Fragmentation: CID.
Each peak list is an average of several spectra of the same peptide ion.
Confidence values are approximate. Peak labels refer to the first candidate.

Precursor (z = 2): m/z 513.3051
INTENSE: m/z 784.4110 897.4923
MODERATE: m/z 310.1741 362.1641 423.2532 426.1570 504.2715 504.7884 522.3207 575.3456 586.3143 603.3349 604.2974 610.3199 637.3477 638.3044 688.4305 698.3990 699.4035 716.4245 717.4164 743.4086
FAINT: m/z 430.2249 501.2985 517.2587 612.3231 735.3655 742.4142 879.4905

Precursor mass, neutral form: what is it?
Taking the proton mass 1.00728 off the m/z and then multiplying by 2 gives 1024.596 Da.

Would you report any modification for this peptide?
No modification to report.

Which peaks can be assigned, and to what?
| m/z | ion |
|---|---|
| 310.1741 | y2 |
| 423.2532 | y3 |
| 522.3207 | y4 |
| 637.3477 | y5 |
| 784.4110 | y6 |
| 897.4923 | y7 |
| 504.2715 | b4 |
| 603.3349 | b5 |
| 716.4245 | b6 |
| 879.4905 | b7 |
| 586.3143 | b5-NH3 |
| 698.3990 | b6-H2O |
| 699.4035 | b6-NH3 |
| 575.3456 | a5 |
| 688.4305 | a6 |
| 504.7884 | precursor-NH3++ |
| 362.1641 | FDV internal |

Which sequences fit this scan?
KIFDVLYK
Assignment confidence: 99%

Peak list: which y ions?
y2, y3, y4, y5, y6 and y7.

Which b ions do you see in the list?
b4, b5, b6 and b7.

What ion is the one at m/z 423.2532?
Assignment for m/z 423.2532: y3, i.e. the last 3 residues (LYK), charge 1+.